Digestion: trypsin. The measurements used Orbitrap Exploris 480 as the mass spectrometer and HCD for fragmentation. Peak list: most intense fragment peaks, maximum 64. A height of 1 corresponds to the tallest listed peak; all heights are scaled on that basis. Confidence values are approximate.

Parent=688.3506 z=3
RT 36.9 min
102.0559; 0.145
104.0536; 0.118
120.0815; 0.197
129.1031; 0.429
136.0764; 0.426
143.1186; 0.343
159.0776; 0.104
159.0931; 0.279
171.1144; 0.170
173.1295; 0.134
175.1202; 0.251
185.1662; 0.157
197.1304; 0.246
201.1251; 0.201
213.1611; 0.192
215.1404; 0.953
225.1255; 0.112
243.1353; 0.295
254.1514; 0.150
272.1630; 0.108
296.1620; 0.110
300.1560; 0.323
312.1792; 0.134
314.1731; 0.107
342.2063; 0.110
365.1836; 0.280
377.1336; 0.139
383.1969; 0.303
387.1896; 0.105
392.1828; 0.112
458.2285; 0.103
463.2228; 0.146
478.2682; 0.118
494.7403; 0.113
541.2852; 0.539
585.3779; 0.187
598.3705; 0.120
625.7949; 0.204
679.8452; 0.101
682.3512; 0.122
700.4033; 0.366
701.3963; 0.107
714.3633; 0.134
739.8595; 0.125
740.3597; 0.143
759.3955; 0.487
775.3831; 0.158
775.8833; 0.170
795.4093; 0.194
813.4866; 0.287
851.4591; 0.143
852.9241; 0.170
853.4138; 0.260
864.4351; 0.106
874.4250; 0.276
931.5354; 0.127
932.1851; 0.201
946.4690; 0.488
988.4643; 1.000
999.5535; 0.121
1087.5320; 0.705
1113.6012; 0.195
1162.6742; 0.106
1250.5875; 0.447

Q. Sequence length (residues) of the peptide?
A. The peptide has 19 residues.

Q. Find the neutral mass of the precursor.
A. Mass (neutral) 2062.030 Da, computed as (m/z − 1.00728) × 3.

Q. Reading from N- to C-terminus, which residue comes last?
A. Arginine, written R.

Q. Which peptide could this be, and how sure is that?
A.
#1 ELASLADLYVNDAFGTAHR	secure

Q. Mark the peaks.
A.
988.4643,y9
215.1404,a2
1087.5320,y10
541.2852,y5
759.3955,y7
1250.5875,y11
136.0764,immonium Y
300.1560,LAD internal
383.1969,b4-H2O
243.1353,b2
874.4250,y8
175.1202,y1
625.7949,y11^2
201.1251,SL internal
120.0815,immonium F
775.8833,y14^2+i
775.3831,y14^2
254.1514,LAS-H2O internal
463.2228,ADLY internal
102.0559,a1
740.3597,y13^2+i
312.1792,y2
173.1295,SL-CO internal
739.8595,y13^2
682.3512,y12^2
494.7403,y9^2
392.1828,DLY internal
225.1255,b2-H2O
296.1620,b3-H2O
272.1630,LAS internal
314.1731,b3
387.1896,SLAD internal
159.0776,AS internal

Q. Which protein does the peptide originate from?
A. Phosphoglycerate kinase (pgk, A0A8S0WDY2), residues 134 to 152.

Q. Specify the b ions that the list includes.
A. b2 and b3.